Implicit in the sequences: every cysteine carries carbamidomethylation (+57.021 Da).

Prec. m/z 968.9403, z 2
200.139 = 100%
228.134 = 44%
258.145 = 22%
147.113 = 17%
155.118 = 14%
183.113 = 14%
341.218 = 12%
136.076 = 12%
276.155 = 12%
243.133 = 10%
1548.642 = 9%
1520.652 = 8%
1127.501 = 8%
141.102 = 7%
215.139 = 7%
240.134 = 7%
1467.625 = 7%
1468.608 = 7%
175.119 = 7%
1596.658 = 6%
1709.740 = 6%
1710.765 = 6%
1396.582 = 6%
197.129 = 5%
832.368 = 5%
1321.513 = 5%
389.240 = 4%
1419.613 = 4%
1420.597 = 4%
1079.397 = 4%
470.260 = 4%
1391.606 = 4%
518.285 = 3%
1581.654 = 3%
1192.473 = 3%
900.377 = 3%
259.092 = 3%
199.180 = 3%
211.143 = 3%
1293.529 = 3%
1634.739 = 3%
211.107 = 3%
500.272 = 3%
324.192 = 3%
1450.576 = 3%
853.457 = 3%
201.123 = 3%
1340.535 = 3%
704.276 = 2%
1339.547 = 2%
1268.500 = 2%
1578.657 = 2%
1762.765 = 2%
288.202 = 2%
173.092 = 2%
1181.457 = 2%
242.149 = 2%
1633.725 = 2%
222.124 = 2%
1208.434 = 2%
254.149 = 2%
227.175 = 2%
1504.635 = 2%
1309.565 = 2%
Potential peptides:
  NILEASFNTDYEEIEK and a sodium ion in place of a proton (+21.982 Da), position not fixed by the fragments | 0.90
Marked peaks: 136.076 (imm Y); 147.113 (y1); 199.180 (int. IL-CO); 200.139 (a2); 211.107 (b2-NH3); 215.139 (int. LE-CO); 227.175 (int. IL); 228.134 (b2); 243.133 (int. LE); 258.145 (y2-H2O); 259.092 (int. EE); 276.155 (y2); 324.192 (b3-NH3); 341.218 (b3); 389.240 (y3); 470.260 (b4); 500.272 (y4-H2O); 518.285 (y4); 1127.501 (b10); 1309.565 (y10); 1391.606 (a12); 1396.582 (y11); 1419.613 (b12); 1450.576 (y12-NH3); 1467.625 (y12); 1520.652 (a13); 1548.642 (b13); 1578.657 (y13-H2O); 1596.658 (y13); 1709.740 (y14)

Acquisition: The protease here was trypsin. Fragment ions were generated by HCD.